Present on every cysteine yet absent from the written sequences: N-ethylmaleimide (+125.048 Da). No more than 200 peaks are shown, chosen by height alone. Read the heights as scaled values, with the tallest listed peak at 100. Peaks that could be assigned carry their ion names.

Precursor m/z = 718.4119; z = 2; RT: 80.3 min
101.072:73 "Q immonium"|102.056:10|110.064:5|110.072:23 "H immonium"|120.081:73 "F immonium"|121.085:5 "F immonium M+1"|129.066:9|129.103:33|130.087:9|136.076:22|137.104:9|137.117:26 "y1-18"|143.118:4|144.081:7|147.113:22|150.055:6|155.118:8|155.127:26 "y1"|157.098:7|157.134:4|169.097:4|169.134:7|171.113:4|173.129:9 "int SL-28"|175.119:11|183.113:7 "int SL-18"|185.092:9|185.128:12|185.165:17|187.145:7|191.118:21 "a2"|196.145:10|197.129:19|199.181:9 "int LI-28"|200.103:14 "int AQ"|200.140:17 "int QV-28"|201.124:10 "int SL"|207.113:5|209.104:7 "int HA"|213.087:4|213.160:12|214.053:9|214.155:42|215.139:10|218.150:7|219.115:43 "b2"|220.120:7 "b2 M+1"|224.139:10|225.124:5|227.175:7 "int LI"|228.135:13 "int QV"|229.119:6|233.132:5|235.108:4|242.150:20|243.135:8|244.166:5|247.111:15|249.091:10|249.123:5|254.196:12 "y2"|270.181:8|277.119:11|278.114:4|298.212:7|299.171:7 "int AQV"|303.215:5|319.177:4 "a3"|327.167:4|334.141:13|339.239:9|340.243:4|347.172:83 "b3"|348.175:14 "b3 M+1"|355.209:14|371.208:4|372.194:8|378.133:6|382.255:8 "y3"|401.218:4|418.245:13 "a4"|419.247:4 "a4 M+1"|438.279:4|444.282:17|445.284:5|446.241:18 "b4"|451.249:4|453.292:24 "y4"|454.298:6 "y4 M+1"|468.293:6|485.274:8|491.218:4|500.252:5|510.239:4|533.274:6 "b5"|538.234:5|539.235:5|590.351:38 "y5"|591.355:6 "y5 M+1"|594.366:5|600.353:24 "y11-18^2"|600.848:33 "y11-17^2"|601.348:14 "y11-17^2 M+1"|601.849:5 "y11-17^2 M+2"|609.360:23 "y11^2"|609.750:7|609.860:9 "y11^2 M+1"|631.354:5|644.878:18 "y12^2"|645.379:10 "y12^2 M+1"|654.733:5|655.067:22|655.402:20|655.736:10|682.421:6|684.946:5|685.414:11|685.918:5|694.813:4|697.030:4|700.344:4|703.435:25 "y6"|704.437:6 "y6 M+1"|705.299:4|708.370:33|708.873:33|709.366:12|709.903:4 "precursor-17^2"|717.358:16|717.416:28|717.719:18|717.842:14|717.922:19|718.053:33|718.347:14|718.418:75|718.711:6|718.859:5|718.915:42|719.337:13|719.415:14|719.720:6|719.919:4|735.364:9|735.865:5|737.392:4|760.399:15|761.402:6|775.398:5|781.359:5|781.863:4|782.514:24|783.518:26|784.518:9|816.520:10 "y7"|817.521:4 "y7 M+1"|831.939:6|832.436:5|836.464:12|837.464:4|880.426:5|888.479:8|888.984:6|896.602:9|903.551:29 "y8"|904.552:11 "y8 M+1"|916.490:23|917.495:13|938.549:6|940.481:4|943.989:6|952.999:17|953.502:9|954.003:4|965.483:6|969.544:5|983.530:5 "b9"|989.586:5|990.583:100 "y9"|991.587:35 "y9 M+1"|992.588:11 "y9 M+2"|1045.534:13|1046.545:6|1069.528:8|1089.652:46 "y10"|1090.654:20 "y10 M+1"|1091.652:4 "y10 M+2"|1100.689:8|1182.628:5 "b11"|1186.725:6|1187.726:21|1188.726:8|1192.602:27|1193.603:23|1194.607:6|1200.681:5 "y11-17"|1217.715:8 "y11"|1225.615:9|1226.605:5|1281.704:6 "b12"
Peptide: FAQVSSLIHAQVK(+8.01), confident, 99%
Modifications: a heavy SILAC label on K13; Formula: C59[13C]6H106N16[15N]2O18; Calculated mass: 1434.8074 Da; Precursor mass error: +1.3 ppm; Matched intensity: 42%; Cleavages seen: 12 of 12; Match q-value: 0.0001; Species: Drosophila melanogaster; Precursor neutral mass: 1434.809 Da; Order not shown by the fragments: none

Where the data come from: The sample comes from Drosophila melanogaster. Protease used: trypsin. The mass spectrometer used was Q Exactive Plus, with HCD as the fragmentation method.